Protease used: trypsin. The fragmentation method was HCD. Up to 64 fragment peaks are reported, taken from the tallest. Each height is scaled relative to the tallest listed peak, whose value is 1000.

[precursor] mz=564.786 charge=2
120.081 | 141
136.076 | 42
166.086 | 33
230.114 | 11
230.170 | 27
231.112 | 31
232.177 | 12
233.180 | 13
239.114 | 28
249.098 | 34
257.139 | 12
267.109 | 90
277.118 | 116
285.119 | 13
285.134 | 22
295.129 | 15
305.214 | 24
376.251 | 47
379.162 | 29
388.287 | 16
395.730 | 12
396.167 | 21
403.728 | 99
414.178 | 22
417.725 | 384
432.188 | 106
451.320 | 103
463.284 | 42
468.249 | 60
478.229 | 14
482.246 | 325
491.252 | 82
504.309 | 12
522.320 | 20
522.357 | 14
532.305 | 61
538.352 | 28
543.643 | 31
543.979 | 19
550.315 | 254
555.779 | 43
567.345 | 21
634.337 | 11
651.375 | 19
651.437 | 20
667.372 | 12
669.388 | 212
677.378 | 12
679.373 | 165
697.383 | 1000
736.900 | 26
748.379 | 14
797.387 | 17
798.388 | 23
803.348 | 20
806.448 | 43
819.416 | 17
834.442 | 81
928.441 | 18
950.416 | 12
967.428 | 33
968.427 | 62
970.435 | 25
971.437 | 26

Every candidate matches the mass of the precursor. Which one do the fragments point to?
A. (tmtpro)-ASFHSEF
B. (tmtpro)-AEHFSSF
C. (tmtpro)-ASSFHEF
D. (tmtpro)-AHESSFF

Answer: C
For the b and y ions, the match counts are 7 for A, 3 for B, 10 for C and 3 for D.

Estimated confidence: very high
Peak identities: 120.081 is imm F, 166.086 is y1, 239.114 is internal HE-CO, 249.098 is internal HE-H2O, 257.139 is internal FH-CO, 267.109 is internal HE, 277.118 is y2-H2O, 285.134 is internal FH, 295.129 is y2, 305.214 is intact tag, 376.251 is b1, 414.178 is y3-H2O, 417.725 is b5++, 432.188 is y3, 463.284 is b2, 482.246 is b6++, 522.320 is a3, 532.305 is b3-H2O, 550.315 is b3, 555.779 is precursor-H2O++, 669.388 is a4, 679.373 is b4-H2O, 697.383 is b4, 806.448 is a5, 834.442 is b5